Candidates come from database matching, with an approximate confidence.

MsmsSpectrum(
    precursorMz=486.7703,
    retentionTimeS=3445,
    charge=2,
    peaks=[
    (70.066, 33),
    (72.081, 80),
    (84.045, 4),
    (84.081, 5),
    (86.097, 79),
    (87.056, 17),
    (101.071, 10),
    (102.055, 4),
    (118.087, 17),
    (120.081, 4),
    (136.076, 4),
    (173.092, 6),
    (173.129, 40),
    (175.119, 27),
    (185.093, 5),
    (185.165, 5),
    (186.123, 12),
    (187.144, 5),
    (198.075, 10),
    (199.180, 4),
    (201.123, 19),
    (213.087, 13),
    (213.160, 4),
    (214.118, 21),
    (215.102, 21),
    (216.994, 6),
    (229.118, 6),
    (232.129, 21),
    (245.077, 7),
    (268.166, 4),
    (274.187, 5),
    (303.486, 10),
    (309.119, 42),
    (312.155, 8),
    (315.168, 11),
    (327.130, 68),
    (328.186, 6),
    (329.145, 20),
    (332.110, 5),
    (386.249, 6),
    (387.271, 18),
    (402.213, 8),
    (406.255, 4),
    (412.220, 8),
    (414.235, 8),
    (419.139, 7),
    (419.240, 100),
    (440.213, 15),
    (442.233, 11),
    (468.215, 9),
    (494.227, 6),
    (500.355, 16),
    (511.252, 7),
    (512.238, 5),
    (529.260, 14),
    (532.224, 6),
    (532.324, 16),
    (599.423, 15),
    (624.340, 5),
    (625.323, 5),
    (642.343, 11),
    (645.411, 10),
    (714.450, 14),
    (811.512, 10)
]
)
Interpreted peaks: {"118.087": "y(1)", "232.129": "y(2)", "201.123": "b(2)", "315.168": "b(3)", "414.235": "b(4)", "529.260": "b(5)", "642.343": "b(6)", "214.118": "y(2)-18", "215.102": "y(2)-17", "511.252": "b(5)-18", "512.238": "b(5)-17", "624.340": "b(6)-18", "625.323": "b(6)-17", "173.129": "a(2)", "328.186": "internal VDI", "329.145": "internal NVD", "442.233": "internal LNVD", "72.081": "imm V", "86.097": "imm L/I", "87.056": "imm N"}
Top candidate: SLNVDIVNV [very strong, 99%]
Calculated mass: 971.5288 Da; Precursor mass error: -2.8 ppm; Cleavages seen: 7 of 8; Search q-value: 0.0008; Protein match: Prolyl endopeptidase (Dmel\CG5355, Q9VKW5); Organism: Drosophila melanogaster; Order not shown by the fragments: S1-L2

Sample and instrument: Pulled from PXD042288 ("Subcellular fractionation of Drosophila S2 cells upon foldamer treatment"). Sampled organism(s): Drosophila melanogaster. Recorded for this sample: material: cultured cells; medium: Schneider's Drosophila medium; time: 48 h. Proteins were digested with trypsin. Peptides were fragmented with HCD and the spectra were recorded on Q Exactive HF.